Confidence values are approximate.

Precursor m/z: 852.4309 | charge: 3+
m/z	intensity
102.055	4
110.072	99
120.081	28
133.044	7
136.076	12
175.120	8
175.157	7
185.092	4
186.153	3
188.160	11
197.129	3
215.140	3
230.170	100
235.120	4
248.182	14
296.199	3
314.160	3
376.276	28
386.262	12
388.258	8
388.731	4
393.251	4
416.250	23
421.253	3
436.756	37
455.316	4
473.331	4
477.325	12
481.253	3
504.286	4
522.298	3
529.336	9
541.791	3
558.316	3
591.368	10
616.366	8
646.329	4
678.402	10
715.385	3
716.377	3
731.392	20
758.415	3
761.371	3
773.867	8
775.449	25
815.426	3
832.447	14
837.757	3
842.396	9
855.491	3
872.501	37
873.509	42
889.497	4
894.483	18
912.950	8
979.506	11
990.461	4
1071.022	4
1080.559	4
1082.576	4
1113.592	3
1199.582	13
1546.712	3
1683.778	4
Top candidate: no peptide assigned
Neutral mass: 2554.271 Da

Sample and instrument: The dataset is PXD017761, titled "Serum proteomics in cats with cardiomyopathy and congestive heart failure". Source species: Felis catus. The study looks for serum protein biomarkers of feline primary cardiomyopathy with congestive heart failure. Serum from cats with cardiomyopathy and congestive heart failure, cats with asymptomatic cardiomyopathy and healthy cats was compared by TMT-based quantitative proteomics. Each run is a TMT sixplex pool of five samples plus a pooled internal standard. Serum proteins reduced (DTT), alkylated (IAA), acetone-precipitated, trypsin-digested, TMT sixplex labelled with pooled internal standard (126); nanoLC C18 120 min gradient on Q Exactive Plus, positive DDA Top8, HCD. The protein sample was treated with trypsin for digestion.